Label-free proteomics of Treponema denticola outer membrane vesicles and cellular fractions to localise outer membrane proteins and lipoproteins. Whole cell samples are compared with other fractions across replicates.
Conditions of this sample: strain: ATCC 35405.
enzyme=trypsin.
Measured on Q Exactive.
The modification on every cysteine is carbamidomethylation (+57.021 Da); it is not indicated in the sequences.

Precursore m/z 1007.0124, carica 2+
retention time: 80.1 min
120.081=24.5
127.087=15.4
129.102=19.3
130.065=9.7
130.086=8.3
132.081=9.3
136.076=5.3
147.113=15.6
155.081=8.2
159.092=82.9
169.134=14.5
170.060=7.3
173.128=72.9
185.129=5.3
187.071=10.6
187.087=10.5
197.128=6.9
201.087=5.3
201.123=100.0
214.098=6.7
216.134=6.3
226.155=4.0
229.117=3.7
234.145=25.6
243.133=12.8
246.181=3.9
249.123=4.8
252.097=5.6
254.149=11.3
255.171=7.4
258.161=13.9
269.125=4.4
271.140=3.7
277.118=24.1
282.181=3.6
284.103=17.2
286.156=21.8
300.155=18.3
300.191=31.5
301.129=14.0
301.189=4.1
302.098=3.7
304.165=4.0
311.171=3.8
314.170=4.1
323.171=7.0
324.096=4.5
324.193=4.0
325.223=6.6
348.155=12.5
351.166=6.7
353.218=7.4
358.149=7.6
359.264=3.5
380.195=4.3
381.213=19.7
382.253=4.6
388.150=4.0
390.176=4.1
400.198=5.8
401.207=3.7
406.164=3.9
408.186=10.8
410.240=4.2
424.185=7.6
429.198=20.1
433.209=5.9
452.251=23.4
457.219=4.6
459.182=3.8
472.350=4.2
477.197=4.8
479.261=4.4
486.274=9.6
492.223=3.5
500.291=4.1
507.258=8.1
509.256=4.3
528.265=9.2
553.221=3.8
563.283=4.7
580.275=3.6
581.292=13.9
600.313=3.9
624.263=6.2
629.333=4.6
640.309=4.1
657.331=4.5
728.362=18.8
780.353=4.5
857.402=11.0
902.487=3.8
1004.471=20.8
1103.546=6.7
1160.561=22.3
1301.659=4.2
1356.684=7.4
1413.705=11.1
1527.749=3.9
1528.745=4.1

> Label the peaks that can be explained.
y1 +K 147.113, y2 +S 234.145, y3 +F 381.213, y4 +A 452.251, y5 +E 581.292, y6 +F 728.362, y7 +E 857.402, y8 +F 1004.471, y9 +V 1103.546, y10 +G 1160.561, y12 +PV 1356.684, y13 +G 1413.705, y14 +N 1527.749, b2 +SI 201.123, b3 +V 300.191, b4 +W 486.274, b5 +N 600.313, b6 +G 657.331, y1-H2O 129.102, y1-NH3 130.086, y2-H2O 216.134, y5-H2O 563.283, b3-H2O 282.181, b6-NH3 640.309, a2 173.128, internal GP-CO 127.087, internal GP 155.081, internal PV-CO 169.134, internal PV 197.128, internal EA 201.087, internal FE-CO 249.123, internal GPV 254.149, internal VW-CO 258.161, internal NGP 269.125, internal FE 277.118, internal VW 286.156, internal WN 301.129, internal GVF 304.165, internal GPVG 311.171, internal FEA 348.155, internal PVGV 353.218, internal WNG 358.149, internal VWN 400.198, internal FEF 424.185, internal GVFE 433.209, internal VWNG 457.219, internal EFEA 477.197, internal PVGVFE 629.333, immonium F 120.081, immonium W 159.092, y14 isotope 1528.745

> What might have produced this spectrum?
  SIVWNGPVGVFEFEAFSK (99%)

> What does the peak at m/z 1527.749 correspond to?
You are looking at y14 at m/z 1527.749, which corresponds to the last 14 residues (NGPVGVFEFEAFSK), charge 1+.